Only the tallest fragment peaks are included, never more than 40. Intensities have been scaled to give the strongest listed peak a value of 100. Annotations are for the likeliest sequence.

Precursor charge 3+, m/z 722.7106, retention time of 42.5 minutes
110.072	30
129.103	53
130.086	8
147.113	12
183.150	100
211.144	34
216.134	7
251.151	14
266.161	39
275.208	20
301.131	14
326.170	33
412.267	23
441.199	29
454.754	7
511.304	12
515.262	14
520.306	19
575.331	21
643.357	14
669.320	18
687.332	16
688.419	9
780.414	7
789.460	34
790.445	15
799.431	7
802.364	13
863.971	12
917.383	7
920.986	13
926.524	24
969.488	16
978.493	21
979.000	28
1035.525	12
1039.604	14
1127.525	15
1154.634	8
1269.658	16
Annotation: 183.150 (a2+) | 129.103 (y1-H2O+) | 266.161 (internal HK) | 211.144 (b2+) | 789.460 (y6+) | 326.170 (b3+) | 110.072 (imm. H) | 441.199 (b4+) | 979.000 (y17++ isotope) | 926.524 (y7+) | 412.267 (y3+) | 978.493 (y17++) | 575.331 (y4+) | 275.208 (y2+) | 520.306 (y8++) | 1269.658 (y10+) | 969.488 (y17-H2O++) | 790.445 (y13-H2O++) | 1127.525 (b11+) | 1039.604 (y8+) | 301.131 (internal YH) | 515.262 (internal HTLY) | 251.151 (internal LH) | 920.986 (y16++) | 511.304 (y8-H2O++) | 147.113 (y1+) | 688.419 (y5+) | 1154.634 (y9+) | 130.086 (y1-NH3+) | 216.134 (internal SK) | 454.754 (y7-H2O++) | 799.431 (y13++)
Proposed peptide: PLDDGASKLDDLHTLYHKK [0.99]
Modifications: none
Chemical formula: C96H152N26O31
Explained intensity: 88%
Protein match: Golgi-associated PDZ and coiled-coil motif-containing protein (GOPC, Q9HD26)
Location: 442-460
Measured neutral mass: 2165.110 Da

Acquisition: The sample under study is from Homo sapiens. The fragments were produced by HCD.